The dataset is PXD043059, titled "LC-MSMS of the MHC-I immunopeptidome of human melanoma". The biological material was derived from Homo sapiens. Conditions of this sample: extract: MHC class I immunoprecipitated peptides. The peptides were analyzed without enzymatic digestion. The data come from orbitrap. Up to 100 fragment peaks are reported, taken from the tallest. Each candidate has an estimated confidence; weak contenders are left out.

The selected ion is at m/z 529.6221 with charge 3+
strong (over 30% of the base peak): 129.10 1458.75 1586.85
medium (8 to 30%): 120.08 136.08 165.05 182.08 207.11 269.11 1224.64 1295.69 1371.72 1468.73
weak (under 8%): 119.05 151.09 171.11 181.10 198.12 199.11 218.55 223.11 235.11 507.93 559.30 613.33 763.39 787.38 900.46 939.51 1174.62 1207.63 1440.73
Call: KSFPARLRQYASY
Assignment confidence: 99%
Close rivals: none
Modified residues: none | Formula: C73H111N21O19 | Calculated monoisotopic mass: 1585.8365 Da | Mass error: +5.0 ppm | Protein match: Cytoplasmic dynein 1 heavy chain 1 (DYNC1H1, Q14204) | Location: 1371-1383 | Precursor neutral mass: 1585.844 Da
Marked peaks: 182.08 (y_1) | 269.11 (y_2) | 787.38 (y_6) | 900.46 (y_7) | 1224.64 (y_10) | 1371.72 (y_11) | 1458.75 (y_12) | 1207.63 (y_10-NH3) | 1440.73 (y_12-H2O) | 198.12 (b_2-H2O) | 199.11 (b_2-NH3) | 1586.85 (precursor) | 207.11 (SF-CO internal) | 235.11 (SF internal) | 120.08 (imm(F)) | 136.08 (imm(Y))